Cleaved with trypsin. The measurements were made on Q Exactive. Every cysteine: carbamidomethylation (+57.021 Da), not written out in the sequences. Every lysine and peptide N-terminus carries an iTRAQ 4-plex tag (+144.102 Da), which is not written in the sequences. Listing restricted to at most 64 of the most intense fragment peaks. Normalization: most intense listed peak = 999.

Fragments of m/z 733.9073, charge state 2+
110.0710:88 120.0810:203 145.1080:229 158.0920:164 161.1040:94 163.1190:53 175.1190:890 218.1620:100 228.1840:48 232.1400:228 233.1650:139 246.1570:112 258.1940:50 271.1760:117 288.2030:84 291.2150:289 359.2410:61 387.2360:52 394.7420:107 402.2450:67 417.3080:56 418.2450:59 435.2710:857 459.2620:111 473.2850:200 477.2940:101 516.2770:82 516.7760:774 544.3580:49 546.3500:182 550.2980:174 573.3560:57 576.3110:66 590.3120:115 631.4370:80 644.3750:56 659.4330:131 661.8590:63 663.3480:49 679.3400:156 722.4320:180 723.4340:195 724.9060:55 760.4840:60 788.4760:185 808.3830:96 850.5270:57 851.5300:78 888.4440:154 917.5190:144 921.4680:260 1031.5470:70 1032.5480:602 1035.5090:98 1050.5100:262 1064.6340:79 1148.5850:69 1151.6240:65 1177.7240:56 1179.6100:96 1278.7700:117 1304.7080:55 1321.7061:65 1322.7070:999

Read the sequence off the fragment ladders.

From precursor m/z 733.9073 and charge 2+, the neutral mass comes to 1465.800 Da.

Start at 19.018 (water plus a proton) and follow the y series from the C-terminus:
y1 175.1190: +156.1012 = R
y2 288.2030: +113.0840 = L/I
y3 435.2710: +147.0680 = F
y4 550.2980: +115.0270 = D
y5 679.3400: +129.0420 = E
y6 808.3830: +129.0430 = E
y7 921.4680: +113.0850 = L/I
y8 1050.5100: +129.0420 = E
Gap from the last y ion to MH+: 416.30 = K(+144.10) with the terminal +144.10

b series | from N-terminus | start H+ (1.007):
b1 417.3080: +416.3007 = K(+144.10) with the terminal +144.10
b2 546.3500: +129.0420 = E
b3 659.4330: +113.0830 = L/I
b4 788.4760: +129.0430 = E
b5 917.5190: +129.0430 = E
b6 1032.5480: +115.0290 = D
b7 1179.6100: +147.0620 = F
From the last b ion to the whole peptide (MH+ - H2O): 269.19 = a gap that may be L/I + R (this step gives no order)

This spectrum was matched to KELEEDFIR, which has a computed mass of 1465.802 Da. Note that the steps do not separate L from I.

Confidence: very high, 99%
Peak identities: {"120.0810": "Imm-F", "145.1080": "intact tag", "158.0920": "y1-NH3", "175.1190": "y1", "271.1760": "y2-NH3", "288.2030": "y2", "394.7420": "b4++", "417.3080": "b1", "418.2450": "y3-NH3", "435.2710": "y3", "459.2620": "b5++", "516.7760": "b6++", "546.3500": "b2", "550.2980": "y4", "590.3120": "b7++", "631.4370": "a3", "659.4330": "b3", "679.3400": "y5", "724.9060": "p-H2O++", "760.4840": "a4", "788.4760": "b4", "808.3830": "y6", "917.5190": "b5", "921.4680": "y7", "1032.5480": "b6", "1050.5100": "y8", "1151.6240": "a7", "1179.6100": "b7"}